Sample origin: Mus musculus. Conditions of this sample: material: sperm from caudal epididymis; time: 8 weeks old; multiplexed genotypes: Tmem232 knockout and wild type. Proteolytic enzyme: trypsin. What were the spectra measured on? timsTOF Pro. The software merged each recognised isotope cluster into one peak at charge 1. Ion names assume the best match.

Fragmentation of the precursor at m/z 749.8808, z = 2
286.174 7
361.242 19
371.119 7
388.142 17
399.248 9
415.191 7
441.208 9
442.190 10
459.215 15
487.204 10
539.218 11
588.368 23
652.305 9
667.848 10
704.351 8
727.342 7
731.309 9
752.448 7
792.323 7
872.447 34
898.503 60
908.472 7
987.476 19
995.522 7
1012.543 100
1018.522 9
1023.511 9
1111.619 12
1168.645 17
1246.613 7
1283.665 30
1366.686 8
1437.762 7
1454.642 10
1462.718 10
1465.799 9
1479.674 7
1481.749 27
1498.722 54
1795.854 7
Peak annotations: y3 = 361.242; b4-NH3 = 371.119; b4 = 388.142; y5 = 588.368; b7-NH3 = 731.309; y7 = 898.503; y8-NH3 = 995.522; y8 = 1012.543; y9 = 1111.619; y10 = 1168.645; y11 = 1283.665; y12-H2O = 1366.686
Interpretation: NTDGVNFYNILTK (near certain)
Formula: C67H103N17O22 | Monoisotopic mass: 1497.7464 Da | Precursor mass error: +0.5 ppm | Explained intensity: 48% | Backbone bonds with an ion: 7 of 12 | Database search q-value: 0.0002 | Organism: Mus musculus | Residues the ladder does not order: N1-T2, F7-Y8, N9-I10, L11-K13